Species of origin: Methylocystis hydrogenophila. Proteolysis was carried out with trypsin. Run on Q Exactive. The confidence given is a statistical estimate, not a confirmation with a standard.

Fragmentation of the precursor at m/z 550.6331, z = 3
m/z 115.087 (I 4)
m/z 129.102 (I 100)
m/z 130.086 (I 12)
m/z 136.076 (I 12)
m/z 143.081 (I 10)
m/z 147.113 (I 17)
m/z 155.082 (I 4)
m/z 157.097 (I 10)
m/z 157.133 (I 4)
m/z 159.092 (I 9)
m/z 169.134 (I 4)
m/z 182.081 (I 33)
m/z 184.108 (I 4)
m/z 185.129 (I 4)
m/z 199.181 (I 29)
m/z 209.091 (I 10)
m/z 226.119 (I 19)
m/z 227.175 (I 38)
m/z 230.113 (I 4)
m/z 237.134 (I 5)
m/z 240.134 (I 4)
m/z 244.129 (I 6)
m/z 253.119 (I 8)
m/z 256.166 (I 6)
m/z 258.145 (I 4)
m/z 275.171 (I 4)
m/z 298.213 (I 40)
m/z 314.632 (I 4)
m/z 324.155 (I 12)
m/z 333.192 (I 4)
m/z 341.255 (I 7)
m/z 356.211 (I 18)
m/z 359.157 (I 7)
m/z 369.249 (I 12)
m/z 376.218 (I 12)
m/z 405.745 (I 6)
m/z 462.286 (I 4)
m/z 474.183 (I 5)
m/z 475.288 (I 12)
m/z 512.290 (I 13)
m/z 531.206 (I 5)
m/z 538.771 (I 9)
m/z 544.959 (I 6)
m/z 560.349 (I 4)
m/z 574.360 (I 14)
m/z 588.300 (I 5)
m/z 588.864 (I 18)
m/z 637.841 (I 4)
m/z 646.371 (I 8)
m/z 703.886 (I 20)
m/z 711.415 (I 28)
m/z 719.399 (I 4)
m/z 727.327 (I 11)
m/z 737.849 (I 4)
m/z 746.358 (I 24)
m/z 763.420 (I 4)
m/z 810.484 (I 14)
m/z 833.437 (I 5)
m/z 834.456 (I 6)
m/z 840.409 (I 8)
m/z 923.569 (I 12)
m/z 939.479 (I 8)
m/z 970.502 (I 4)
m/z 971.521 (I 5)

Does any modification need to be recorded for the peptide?
None to report.

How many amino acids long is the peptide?
Number of residues: 15.

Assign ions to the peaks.
- 147.113: y1 +K
- 275.171: y2 +Q
- 376.218: y3 +T
- 475.288: y4 +V
- 574.360: y5 +V
- 711.415: y6 +H
- 356.211: y6++
- 810.484: y7 +V
- 405.745: y7++
- 923.569: y8 +L
- 462.286: y8++
- 560.349: y10++ +PV
- 588.864: y11++ +G
- 646.371: y12++ +D
- 703.886: y13++ +D
- 512.290: y14+++ +K
- 244.129: b2 +DK
- 359.157: b3 +D
- 474.183: b4 +D
- 531.206: b5 +G
- 314.632: b6++ +P
- 727.327: b7 +V
- 840.409: b8 +L
- 939.479: b9 +V
- 538.771: b10++ +H
- 637.841: b12++ +VV
- 129.102: y1-H2O
- 130.086: y1-NH3
- 258.145: y2-NH3
- 226.119: b2-H2O
- 544.959: p-NH3+++
- 155.082: int(GP)
- 230.113: int(TQ)
- 237.134: int(VH)

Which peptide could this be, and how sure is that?
1) DKDDGPVLVHVVTQK - secure